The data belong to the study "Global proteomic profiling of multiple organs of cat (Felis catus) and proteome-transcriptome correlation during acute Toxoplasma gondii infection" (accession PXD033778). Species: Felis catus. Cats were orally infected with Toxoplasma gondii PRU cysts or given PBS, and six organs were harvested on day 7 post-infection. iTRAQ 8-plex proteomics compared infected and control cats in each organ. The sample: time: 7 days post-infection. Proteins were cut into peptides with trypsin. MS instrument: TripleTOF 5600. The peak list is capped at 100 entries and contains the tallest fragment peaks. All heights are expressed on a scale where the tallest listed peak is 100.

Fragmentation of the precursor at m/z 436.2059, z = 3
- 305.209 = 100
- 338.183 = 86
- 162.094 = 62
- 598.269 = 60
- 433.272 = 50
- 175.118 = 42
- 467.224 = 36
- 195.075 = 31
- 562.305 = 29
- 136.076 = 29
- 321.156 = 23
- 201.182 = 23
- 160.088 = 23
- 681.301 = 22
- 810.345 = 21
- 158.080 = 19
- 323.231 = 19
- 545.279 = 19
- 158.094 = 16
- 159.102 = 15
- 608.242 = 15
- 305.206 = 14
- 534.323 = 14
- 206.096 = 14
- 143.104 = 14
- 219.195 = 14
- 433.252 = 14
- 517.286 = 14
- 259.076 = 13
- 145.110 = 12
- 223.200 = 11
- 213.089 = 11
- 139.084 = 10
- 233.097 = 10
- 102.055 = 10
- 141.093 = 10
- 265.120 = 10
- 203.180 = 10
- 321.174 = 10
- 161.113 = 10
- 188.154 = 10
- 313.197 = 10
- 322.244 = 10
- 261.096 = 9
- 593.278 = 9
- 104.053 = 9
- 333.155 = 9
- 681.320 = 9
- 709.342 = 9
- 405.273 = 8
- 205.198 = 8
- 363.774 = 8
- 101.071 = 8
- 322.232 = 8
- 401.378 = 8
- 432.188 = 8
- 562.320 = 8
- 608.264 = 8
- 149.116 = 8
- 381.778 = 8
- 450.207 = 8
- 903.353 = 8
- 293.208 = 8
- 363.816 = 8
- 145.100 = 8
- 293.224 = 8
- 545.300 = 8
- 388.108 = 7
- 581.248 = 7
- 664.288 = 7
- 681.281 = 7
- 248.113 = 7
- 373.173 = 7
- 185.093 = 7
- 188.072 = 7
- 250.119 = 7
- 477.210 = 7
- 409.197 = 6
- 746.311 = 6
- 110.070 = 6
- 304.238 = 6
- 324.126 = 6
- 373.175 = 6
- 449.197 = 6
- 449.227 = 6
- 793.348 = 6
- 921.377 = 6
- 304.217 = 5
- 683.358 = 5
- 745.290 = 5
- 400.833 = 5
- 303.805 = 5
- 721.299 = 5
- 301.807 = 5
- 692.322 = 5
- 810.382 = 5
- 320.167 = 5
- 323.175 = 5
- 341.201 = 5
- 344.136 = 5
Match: [iTRAQ8plex]-QEM[Oxidation]MEYR (prob. 0.99)
PTMs: an iTRAQ 8-plex tag on the N-terminus and oxidation on M3
Molecular formula: C47[13C]7H87N14[15N]O18S2
Calculated monoisotopic mass: 1305.6000 Da
Error: -3.2 ppm
Bond coverage: 6 of 6
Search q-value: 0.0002
From protein: Desmin (DES, A0ABI7XZW9)
Protein's organism: Felis catus
Order taken from the database: none
Assignments: 175.12 y1 +R | 338.18 y2 +Y | 467.22 y3 +E | 598.27 y4 +M | 745.29 y5 +M[Oxidation] | 433.27 b1 +[iTRAQ8plex]-Q | 562.32 b2 +E | 709.34 b3 +M[Oxidation] | 158.09 y1-NH3 | 321.16 y2-NH3 | 450.21 y3-NH3 | 581.25 y4-NH3 | 681.30 y5-CH4SO | 810.35 y6-CH4SO | 545.28 b2-NH3 | 692.32 b3-NH3 | 405.27 a1 | 534.32 a2 | 101.07 imm(Q) | 102.06 imm(E) | 104.05 imm(M) | 136.08 imm(Y)